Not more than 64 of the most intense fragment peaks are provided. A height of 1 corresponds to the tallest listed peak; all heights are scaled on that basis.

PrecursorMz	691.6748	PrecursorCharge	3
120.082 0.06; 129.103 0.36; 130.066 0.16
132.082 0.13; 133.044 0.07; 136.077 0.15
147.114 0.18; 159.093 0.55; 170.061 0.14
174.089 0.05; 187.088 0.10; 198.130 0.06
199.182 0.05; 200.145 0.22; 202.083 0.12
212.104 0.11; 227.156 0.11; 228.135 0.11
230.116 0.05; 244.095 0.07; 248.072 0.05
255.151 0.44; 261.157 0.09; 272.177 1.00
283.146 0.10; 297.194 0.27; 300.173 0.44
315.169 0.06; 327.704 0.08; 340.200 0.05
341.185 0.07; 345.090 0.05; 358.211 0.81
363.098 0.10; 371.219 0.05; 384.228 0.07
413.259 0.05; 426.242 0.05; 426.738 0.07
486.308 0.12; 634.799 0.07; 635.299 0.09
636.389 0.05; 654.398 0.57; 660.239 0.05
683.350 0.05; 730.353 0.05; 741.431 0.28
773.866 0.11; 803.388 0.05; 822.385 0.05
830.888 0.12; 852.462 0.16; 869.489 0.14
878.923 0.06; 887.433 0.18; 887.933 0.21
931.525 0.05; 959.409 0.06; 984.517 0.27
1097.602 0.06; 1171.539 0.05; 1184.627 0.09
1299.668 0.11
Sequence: WLLNSC(cam)DSLDQSPAKPNK
Estimated probability: 99%
Formula: C89H141N25O30S
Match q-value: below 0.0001
Protein match: Rho guanine nucleotide exchange factor 7 isoform X2 (LOC113501504, A0A7E5WCM9)
Location: 449-466
Taxon: Trichoplusia ni
Order not shown by the fragments: W1-L2, P13-A14
Assigned peaks: y1-H2O at 129.103, imm. C(cam) at 133.044, y1 at 147.114, imm. W at 159.093, int. NS-CO at 174.089, int. NS at 202.083, int. PN at 212.104, int. LN at 228.135, int. DQ at 244.095, int. SC(cam) at 248.072, y2 at 261.157, a2 at 272.177, int. PAK at 297.194, b2 at 300.173, int. LNS at 315.169, y6++ at 327.704, y3-H2O at 340.200, y3-NH3 at 341.185, int. SC(cam)D-H2O at 345.090, y3 at 358.211, int. SC(cam)D at 363.098, y7++ at 371.219, int. SPAK at 384.228, b3 at 413.259, y8-H2O++ at 426.242, y8-NH3++ at 426.738, y4 at 486.308, y6 at 654.398, y13++ at 730.353, y7 at 741.431, y14++ at 773.866, y15++ at 830.888, y8-NH3 at 852.462, y8 at 869.489, y16-NH3++ at 878.923, y16++ at 887.433, y16++ isotope at 887.933, b8-NH3 at 959.409, y9 at 984.517, y10 at 1097.602, y11 at 1184.627, y12 at 1299.668

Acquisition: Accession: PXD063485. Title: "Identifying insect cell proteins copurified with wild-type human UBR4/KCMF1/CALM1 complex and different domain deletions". The specimen is from Trichoplusia ni. Conditions of this sample: strain: High Five cells; material: purified recombinant human UBR4/KCMF1/CALM1 complex with copurified insect proteins; extract: HisTrap affinity and size-exclusion purification. Proteins were digested with trypsin. MS instrument: Orbitrap Exploris 480 | fragmentation: HCD.